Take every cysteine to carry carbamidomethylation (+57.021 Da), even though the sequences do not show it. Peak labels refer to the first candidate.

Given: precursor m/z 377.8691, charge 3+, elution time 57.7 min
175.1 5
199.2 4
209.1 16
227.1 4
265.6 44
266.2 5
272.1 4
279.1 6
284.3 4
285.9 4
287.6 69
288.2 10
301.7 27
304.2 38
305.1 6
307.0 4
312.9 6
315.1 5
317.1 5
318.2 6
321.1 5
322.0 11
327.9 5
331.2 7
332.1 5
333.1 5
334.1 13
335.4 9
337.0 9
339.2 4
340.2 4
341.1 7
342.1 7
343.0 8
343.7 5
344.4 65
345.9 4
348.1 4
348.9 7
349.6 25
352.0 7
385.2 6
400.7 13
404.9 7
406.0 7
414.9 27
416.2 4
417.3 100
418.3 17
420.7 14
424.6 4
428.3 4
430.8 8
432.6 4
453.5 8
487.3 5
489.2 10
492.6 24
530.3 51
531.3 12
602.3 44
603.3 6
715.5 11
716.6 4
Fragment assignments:
- y1, 175.1
- y3(2+), 209.1
- y4(2+), 265.6
- b2, 272.1
- b5(2+), 301.7
- y2, 304.2
- b7(2+), 414.9
- y3, 417.3
- y3 isotope, 418.3
- y7(2+), 430.8
- b4, 489.2
- y4, 530.3
- y4 isotope, 531.3
- b5, 602.3
- b5 isotope, 603.3
- b6, 715.5
- b6 isotope, 716.6
Top candidate: DRCGLLLER, 99%
Chemical formula: C46H82N16O15S; Calculated monoisotopic mass: 1130.5866 Da; Explained intensity: 48%; Cleavages seen: 6 of 8; Neutral mass: 1130.585 Da; Order not shown by the fragments: D1-R2, C3-G4

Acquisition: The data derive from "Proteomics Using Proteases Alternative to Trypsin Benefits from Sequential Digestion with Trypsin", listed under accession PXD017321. Species sampled: Schizosaccharomyces pombe OY26. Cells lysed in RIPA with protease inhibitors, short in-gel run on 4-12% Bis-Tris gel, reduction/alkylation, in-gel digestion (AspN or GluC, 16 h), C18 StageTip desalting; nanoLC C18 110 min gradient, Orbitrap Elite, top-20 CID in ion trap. Digestion: Asp-N. Spectra were acquired by CID fragmentation; the instrument was LTQ Orbitrap Elite. Fragments were measured at unit resolution, so match them within 0.5 m/z.